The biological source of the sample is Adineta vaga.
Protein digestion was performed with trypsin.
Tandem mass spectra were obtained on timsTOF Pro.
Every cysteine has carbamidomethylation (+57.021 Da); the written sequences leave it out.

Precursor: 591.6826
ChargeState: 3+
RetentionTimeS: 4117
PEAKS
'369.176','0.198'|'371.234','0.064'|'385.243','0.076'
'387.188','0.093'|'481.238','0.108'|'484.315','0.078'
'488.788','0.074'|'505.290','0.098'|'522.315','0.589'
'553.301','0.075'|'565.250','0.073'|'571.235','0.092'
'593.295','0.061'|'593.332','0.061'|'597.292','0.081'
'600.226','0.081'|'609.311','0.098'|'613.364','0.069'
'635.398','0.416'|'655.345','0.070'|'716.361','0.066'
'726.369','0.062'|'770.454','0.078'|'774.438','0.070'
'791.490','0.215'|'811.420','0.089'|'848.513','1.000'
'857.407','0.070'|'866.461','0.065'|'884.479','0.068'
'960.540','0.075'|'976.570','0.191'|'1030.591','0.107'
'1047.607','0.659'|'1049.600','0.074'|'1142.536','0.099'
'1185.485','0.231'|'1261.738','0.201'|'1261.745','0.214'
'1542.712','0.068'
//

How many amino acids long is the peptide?
17 residues.

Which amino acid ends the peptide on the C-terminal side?
Arginine, R.

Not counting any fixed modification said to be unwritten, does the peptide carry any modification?
No, nothing to report.

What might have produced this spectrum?
LLEGVTIAQGGVLPHIR
How sure: very strong, 99%

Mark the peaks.
y4+ (522.315), y5+ (635.398), y7+ (791.490), y8+ (848.513), y9+ (976.570), y9++ (488.788), y10+ (1047.607), y12+ (1261.738), y4-NH3+ (505.290), VTIA internal (385.243), EGVT internal (387.188)

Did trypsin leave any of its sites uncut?
None.

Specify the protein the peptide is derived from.
Histone H2A (XAT740_LOCUS56723, A0A816FDZ4, Adineta ricciae), residues 102 to 118 (shared; other genes: 2).